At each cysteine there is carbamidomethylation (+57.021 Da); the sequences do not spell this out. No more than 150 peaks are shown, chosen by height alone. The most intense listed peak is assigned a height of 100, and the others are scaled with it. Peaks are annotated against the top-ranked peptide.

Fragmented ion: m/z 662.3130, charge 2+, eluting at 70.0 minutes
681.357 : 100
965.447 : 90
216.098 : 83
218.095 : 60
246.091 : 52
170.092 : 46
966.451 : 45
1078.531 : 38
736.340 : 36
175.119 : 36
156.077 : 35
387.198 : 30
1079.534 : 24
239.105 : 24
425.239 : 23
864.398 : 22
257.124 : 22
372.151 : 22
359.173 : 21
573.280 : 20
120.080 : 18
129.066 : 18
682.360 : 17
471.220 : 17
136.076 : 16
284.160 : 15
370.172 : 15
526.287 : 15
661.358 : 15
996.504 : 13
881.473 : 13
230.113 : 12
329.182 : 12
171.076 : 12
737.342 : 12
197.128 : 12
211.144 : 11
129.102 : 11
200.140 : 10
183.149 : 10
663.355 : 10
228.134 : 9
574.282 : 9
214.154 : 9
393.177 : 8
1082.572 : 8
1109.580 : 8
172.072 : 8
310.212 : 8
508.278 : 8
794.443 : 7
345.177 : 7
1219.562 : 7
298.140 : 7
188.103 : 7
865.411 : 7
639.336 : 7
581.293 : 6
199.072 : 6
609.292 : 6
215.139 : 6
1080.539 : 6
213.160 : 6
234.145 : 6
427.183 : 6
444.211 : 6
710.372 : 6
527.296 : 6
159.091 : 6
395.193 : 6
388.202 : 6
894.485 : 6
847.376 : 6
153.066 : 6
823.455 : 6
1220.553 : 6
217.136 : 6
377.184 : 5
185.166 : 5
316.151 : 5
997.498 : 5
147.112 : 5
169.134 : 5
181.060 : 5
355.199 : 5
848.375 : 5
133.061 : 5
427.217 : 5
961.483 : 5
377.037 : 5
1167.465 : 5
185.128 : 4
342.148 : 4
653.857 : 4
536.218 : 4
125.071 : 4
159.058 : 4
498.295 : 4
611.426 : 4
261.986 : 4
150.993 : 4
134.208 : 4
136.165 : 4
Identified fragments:
136.076 → Imm-Y
159.091 → Imm-W
175.119 → y1
218.095 → a2
246.091 → b2
342.148 → b3-NH3
359.173 → b3
370.172 → y3-NH3
387.198 → y3
388.202 → y3 isotope
393.177 → int TQY
573.280 → y4
574.282 → y4 isotope
736.340 → y5
737.342 → y5 isotope
847.376 → y6-NH3
848.375 → y6-NH3 isotope
864.398 → y6
965.447 → y7
966.451 → y7 isotope
1078.531 → y8
1079.534 → y8 isotope
1080.539 → y8 2nd isotope
Sequence: NMITQYWPDR 0.99
Elemental formula: C59H86N16O17S
Calculated mass: 1322.6078 Da
Intensity explained: 38%
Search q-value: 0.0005
Protein: Importin-7 (IPO7, O95373)
Residues: 62-71
Taxon: Homo sapiens
Residues whose order the peaks leave open: N1-M2, P8-D9

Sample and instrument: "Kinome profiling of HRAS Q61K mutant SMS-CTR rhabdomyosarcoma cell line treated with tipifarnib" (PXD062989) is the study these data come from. The sample originates from Homo sapiens. Sample conditions: strain: SMS-CTR; material: rhabdomyosarcoma cell line; genotype: HRAS Q61K mutant; extract: multiplexed kinase inhibitor bead enrichment. Proteolysis was carried out with trypsin. Spectra from Q Exactive HF, fragmentation method HCD.